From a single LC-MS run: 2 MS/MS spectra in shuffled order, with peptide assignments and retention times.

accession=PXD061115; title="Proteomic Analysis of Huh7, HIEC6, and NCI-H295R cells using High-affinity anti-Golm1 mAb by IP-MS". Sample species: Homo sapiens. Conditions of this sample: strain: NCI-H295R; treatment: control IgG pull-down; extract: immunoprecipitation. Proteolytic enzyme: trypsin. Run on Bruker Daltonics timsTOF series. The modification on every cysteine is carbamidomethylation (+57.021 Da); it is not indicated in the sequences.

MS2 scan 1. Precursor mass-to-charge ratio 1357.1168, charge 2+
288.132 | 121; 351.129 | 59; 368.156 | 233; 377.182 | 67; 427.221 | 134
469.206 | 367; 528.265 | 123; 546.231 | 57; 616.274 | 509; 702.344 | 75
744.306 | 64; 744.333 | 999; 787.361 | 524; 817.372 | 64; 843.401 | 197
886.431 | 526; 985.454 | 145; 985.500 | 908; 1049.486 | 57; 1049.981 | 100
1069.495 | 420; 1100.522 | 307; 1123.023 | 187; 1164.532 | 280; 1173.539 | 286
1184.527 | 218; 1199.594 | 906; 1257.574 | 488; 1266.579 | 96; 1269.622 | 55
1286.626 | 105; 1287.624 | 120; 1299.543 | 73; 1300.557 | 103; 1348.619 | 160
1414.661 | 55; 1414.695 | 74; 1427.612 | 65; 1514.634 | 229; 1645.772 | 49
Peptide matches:
#1 TPEVTCVVVDVSQDDPEVQFTWY (99%)
Peak labels: 744.33 is y5; 985.50 is b9; 1199.59 is b11; 886.43 is b8; 787.36 is b7; 616.27 is y4; 1069.50 is y8; 469.21 is y3; 1100.52 is b10; 368.16 is y2; 1514.63 is y12; 1184.53 is y9; 843.40 is y6; 427.22 is b4; 528.27 is b5; 288.13 is internal TW; 1287.62 is b12 13C; 1286.63 is b12; 1300.56 is y10 13C; 702.34 is internal PEVQFT; 1414.70 is b13; 1299.54 is y10; 377.18 is internal QFT; 1427.61 is y11
tR = 32.2 min

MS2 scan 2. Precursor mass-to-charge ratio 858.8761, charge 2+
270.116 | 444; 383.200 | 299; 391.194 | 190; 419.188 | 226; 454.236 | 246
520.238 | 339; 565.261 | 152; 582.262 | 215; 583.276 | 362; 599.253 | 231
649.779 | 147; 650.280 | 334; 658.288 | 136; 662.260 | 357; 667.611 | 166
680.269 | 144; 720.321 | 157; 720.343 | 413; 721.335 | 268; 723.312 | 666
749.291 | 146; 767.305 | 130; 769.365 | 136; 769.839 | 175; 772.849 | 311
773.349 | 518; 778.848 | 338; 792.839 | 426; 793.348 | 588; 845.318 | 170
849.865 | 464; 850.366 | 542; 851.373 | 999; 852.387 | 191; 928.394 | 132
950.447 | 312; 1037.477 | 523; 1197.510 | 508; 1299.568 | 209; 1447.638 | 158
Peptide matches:
#1 GDVFTCSVMHEALHN (99%)
Peak labels: 851.37 is y7; 723.31 is y12++; 793.35 is b14++ 13C; 850.37 is precursor-NH3++; 1037.48 is y9; 773.35 is y13++ 13C; 1197.51 is y10; 849.87 is precursor-H2O++; 270.12 is y2; 792.84 is b14++; 720.34 is y6; 583.28 is y5; 662.26 is b6-H2O; 520.24 is b5; 950.45 is y8; 772.85 is y13++; 383.20 is y3; 454.24 is y4; 599.25 is y10++; 419.19 is b4; 391.19 is a4; 1447.64 is b13; 565.26 is y5-H2O; 649.78 is y11++; 749.29 is b7-H2O; 680.27 is b6; 767.31 is b7
tR = 22.3 min